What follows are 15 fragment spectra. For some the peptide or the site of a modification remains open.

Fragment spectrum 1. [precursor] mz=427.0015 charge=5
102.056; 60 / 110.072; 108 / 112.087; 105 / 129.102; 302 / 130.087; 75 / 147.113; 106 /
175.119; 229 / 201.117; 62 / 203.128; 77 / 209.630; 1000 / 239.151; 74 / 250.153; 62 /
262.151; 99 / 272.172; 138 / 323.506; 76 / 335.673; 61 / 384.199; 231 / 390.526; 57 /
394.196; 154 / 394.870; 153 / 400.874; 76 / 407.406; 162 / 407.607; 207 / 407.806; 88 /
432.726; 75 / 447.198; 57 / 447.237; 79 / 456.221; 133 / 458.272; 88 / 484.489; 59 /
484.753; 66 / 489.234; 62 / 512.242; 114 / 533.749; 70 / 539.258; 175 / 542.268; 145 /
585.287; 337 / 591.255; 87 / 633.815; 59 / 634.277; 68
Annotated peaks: none made
Proposed sequence: unidentified
Neutral mass: 2129.971 Da

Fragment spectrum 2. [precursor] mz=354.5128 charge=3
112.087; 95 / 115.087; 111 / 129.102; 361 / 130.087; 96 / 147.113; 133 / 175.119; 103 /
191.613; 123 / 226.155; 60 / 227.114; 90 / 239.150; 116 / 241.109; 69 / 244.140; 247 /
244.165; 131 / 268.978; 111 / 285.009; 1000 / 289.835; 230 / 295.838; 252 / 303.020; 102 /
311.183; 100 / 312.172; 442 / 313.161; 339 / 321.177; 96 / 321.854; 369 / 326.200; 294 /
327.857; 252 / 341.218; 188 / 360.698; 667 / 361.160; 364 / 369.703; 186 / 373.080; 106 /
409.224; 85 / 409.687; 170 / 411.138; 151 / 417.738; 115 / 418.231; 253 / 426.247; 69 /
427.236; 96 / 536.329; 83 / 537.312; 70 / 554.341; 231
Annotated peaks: 147.113 is y(1)+ | 244.165 is y(2)+ | 341.218 is y(3)+ | 554.341 is y(5)+ | 326.200 is y(6)++ | 244.140 is b(2)+ | 411.138 is b(3)+ | 361.160 is b(6)++ | 409.687 is b(7)++ | 129.102 is y(1)-H2O+ | 130.087 is y(1)-NH3+ | 226.155 is y(2)-H2O+ | 537.312 is y(5)-NH3+ | 227.114 is b(2)-NH3+ | 313.161 is b(3)-H3PO4+ | 312.172 is b(6)-H3PO4++ | 360.698 is b(7)-H3PO4++ | 409.224 is b(8)-H3PO4++ | 321.854 is p-H3PO4+++ | 311.183 is internal PGR | 112.087 is Imm-R-NH3
Proposed sequence: SRS(ph)PGRPPK (very high)
Chemical formula: C41H73N16O15P; Calculated mass: 1060.5179 Da; Matched intensity: 57%; Neutral mass: 1060.517 Da; Order taken from the database: S1-R2, G5-R6

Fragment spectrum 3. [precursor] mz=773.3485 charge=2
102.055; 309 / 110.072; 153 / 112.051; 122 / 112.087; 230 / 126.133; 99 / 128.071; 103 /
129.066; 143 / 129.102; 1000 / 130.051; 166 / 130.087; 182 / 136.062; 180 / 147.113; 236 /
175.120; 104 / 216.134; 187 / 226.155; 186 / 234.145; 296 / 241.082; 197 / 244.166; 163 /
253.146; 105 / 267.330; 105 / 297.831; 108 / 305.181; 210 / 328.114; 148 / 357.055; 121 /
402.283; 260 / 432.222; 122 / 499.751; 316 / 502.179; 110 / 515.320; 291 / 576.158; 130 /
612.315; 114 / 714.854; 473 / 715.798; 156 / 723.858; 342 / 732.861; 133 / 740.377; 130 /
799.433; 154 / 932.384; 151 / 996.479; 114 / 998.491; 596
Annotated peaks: none made
Proposed sequence: not identified
Neutral mass: 1544.682 Da

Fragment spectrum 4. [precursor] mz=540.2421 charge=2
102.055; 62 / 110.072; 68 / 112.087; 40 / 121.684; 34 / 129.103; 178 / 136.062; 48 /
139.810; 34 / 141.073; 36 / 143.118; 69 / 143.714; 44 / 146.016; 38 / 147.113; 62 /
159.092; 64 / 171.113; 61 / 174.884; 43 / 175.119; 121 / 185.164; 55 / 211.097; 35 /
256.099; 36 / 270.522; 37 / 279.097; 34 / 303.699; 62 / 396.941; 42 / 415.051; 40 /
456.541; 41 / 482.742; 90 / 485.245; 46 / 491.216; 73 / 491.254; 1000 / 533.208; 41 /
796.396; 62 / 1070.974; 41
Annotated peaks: none made
Proposed sequence: no peptide assigned
Neutral mass: 1078.470 Da

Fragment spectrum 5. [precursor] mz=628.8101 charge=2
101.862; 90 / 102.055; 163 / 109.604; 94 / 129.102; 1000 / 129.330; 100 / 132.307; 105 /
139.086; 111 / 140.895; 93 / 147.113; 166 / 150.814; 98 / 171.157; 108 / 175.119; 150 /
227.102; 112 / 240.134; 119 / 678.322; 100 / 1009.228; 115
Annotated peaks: none made
Proposed sequence: no confident match
Neutral mass: 1255.606 Da

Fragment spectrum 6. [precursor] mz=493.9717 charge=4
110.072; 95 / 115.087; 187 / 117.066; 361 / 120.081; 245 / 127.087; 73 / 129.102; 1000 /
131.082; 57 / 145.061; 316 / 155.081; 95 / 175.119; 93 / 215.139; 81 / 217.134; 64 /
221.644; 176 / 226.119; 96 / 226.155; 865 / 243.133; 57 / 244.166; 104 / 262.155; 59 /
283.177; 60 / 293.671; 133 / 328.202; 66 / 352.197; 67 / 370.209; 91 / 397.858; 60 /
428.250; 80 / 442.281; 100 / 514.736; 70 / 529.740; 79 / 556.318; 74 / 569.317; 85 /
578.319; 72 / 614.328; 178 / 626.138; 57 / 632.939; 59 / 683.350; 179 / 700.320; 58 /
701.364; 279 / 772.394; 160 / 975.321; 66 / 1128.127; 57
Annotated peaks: none made
Proposed sequence: no peptide assigned
Neutral mass: 1971.858 Da

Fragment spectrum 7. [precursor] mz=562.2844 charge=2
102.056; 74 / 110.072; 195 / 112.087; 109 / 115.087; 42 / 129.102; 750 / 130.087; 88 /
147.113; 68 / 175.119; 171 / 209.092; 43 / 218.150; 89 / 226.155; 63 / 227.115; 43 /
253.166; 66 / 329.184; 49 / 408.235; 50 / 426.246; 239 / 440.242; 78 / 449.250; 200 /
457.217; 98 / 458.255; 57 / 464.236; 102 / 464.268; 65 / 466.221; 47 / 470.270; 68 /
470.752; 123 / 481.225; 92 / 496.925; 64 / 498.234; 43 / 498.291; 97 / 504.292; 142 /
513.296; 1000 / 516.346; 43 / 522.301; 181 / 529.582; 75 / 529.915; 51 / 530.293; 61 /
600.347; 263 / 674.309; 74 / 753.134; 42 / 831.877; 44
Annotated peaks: none made
Proposed sequence: not identified
Neutral mass: 1122.554 Da

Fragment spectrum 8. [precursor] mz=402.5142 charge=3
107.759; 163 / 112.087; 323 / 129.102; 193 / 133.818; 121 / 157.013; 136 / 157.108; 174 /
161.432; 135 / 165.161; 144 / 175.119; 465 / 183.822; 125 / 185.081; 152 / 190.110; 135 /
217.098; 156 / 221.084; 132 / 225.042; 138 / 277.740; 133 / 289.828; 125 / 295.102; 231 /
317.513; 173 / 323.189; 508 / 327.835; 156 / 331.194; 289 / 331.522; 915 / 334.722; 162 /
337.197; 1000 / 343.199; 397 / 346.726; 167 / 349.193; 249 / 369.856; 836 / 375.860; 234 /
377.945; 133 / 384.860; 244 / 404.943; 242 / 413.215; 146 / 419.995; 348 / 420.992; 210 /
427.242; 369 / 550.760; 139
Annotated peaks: none made
Proposed sequence: unidentified
Neutral mass: 1204.521 Da

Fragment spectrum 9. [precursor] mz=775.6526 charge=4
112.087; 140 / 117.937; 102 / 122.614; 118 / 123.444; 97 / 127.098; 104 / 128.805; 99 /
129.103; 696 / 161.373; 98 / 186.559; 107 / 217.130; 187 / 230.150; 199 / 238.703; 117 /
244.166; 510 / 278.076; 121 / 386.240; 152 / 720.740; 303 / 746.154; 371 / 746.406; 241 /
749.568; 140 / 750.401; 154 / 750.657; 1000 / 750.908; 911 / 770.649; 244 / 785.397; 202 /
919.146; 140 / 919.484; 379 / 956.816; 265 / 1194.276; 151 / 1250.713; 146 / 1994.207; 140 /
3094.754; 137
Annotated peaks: none made
Proposed sequence: no peptide assigned
Neutral mass: 3098.581 Da

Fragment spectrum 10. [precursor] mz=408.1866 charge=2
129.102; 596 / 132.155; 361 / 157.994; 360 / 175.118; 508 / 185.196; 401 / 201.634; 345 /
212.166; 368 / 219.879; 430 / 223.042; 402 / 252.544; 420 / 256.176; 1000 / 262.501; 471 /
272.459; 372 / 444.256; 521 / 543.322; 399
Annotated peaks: 175.118 is y(1)+ | 444.256 is y(4)-H3PO4+ | 543.322 is y(5)-H3PO4+
Proposed sequence: SSVS(ph)SLR (moderate); alternatively SSVSS(ph)LR (very low)
Neutral mass: 814.359 Da

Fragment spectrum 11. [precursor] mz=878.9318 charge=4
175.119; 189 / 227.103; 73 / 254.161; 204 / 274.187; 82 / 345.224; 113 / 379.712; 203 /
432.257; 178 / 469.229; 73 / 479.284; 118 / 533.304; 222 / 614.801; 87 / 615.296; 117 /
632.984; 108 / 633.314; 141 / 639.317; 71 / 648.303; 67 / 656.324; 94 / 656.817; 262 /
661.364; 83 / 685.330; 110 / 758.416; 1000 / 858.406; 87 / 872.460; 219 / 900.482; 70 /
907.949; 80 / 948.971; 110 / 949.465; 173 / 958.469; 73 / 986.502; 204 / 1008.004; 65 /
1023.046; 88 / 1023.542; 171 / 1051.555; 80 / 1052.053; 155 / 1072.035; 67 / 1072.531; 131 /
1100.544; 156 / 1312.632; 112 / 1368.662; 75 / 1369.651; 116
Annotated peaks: none made
Proposed sequence: no confident match
Neutral mass: 3511.698 Da

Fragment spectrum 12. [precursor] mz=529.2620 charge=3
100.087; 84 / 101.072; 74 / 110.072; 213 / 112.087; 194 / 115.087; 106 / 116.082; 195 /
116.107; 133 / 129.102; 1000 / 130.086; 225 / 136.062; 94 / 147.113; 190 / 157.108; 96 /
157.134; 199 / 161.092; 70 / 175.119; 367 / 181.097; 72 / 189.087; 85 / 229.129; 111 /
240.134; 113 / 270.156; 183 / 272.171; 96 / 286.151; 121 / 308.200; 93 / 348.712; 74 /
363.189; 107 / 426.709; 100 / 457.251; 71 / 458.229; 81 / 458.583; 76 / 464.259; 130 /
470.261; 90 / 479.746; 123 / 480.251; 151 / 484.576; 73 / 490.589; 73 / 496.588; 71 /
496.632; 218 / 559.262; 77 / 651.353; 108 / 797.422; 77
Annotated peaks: none made
Proposed sequence: unassigned
Neutral mass: 1584.764 Da

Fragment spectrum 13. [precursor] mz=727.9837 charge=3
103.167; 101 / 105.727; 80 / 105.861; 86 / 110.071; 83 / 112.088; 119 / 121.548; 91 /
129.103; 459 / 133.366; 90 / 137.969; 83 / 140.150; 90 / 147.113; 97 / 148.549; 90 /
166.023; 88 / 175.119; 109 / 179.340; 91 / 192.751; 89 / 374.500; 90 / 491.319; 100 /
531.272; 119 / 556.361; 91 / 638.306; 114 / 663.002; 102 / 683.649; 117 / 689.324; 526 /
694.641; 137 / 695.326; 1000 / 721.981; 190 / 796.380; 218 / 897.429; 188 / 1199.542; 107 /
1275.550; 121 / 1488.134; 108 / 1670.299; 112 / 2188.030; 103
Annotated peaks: none made
Proposed sequence: no peptide assigned
Neutral mass: 2180.929 Da

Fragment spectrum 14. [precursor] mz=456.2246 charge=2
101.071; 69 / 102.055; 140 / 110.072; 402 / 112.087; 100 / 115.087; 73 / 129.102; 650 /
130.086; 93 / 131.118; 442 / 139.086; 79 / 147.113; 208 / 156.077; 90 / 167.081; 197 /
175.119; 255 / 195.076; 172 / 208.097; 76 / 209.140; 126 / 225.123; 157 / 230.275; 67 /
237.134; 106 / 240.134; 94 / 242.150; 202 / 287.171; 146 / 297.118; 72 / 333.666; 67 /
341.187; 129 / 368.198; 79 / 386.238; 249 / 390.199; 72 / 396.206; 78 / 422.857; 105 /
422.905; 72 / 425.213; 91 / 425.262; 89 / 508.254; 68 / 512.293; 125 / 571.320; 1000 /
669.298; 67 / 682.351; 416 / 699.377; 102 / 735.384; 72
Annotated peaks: none made
Proposed sequence: unknown
Neutral mass: 910.435 Da

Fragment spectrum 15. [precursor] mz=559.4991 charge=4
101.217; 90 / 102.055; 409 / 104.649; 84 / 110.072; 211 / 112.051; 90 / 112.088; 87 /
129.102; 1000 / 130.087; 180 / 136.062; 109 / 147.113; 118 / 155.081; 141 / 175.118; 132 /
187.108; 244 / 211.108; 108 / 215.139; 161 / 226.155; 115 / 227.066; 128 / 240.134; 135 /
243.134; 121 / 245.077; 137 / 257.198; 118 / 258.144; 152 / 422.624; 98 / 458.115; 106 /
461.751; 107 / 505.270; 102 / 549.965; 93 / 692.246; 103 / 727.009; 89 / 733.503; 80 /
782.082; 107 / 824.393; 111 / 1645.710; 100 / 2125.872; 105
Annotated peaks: none made
Proposed sequence: unassigned
Neutral mass: 2233.967 Da

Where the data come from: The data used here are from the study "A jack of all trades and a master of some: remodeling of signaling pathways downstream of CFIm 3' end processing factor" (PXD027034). The biological material was derived from Homo sapiens. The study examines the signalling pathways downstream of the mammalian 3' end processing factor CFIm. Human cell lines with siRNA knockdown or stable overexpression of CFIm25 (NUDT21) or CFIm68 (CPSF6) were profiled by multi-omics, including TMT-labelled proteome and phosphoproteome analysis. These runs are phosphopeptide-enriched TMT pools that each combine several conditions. Acquisition instrument: Q Exactive HF.